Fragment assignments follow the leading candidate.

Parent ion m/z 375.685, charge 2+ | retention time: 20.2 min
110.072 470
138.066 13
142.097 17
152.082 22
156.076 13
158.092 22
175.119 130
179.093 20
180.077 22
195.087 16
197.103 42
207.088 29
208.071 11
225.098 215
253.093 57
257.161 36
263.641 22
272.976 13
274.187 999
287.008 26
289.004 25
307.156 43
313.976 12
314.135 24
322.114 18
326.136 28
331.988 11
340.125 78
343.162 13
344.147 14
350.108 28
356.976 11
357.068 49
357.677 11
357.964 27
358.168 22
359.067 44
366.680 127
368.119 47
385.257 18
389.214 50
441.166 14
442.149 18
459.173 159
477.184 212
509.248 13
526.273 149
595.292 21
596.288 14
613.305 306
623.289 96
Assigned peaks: y1 +R = 175.12 | y2 +V = 274.19 | y3 +D = 389.21 | y4 +H = 526.27 | y4^2 = 263.64 | y5 +S = 613.31 | y5^2 = 307.16 | b2 +HS = 225.10 | b4 +HD = 477.18 | y1-NH3 = 158.09 | y2-NH3 = 257.16 | y4-NH3 = 509.25 | y5-H2O = 595.29 | b2-H2O = 207.09 | b3-H2O = 344.15 | b4-H2O = 459.17 | a2 = 197.10 | precursor-H2O^2 = 366.68 | internal-HD = 253.09 | internal-SHD-H2O = 322.11 | internal-SHD = 340.13 | imm H = 110.07
Best hit: HSHDVR - 98%
Mods: none | Formula: C30H47N13O10 | Explained intensity: 82% | Protein: Stromal cell-derived factor 2 (SDF2, Q99470) | Neutral mass: 749.355 Da

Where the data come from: Sample source (organism): Homo sapiens. Fragmentation by HCD.